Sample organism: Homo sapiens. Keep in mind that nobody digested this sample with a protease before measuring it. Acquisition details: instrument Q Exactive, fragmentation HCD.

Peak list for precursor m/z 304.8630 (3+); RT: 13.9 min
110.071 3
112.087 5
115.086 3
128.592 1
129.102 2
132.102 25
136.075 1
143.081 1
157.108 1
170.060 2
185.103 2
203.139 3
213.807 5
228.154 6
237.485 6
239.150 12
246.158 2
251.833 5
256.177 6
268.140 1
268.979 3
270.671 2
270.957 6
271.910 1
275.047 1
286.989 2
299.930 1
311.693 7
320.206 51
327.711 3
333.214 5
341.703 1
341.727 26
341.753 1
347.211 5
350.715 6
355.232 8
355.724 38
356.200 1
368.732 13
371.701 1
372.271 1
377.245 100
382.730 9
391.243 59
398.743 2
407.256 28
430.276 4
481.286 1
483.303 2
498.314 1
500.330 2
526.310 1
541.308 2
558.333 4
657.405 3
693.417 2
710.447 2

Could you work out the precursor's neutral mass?
Neutral mass: 911.567 Da; formula: (m/z − 1.00728) × 3.

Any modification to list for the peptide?
Modifications to report: none.

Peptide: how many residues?
It contains 8 residues.

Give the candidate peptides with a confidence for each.
VRVQRAAL
Estimated probability: 0.99
Alternative assignments: none found

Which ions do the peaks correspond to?
112.087 → Imm-R-NH3
115.086 → int AA-CO
128.592 → b2^2+
132.102 → y1
143.081 → int AA
203.139 → y2
239.150 → b2-NH3
256.177 → b2
311.693 → b5-NH3^2+
320.206 → b5^2+
347.211 → b6-NH3^2+
355.724 → b6^2+
382.730 → b7-NH3^2+
391.243 → b7^2+
398.743 → y7-NH3^2+
407.256 → y7^2+
430.276 → y4
483.303 → b4
541.308 → y5-NH3
558.333 → y5
657.405 → y6
693.417 → b6-NH3
710.447 → b6

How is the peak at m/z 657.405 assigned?
You are looking at y6 at m/z 657.405, which corresponds to the last 6 residues (VQRAAL), charge 1+.

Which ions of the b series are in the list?
b2, b4, b5, b6 and b7.

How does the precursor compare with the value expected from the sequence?
m/z calculated: 304.8628. Resulting error: +0.8 ppm.

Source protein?
Integrator complex assembly factor BRAT1 (BRAT1, Q6PJG6), residues 423 to 430.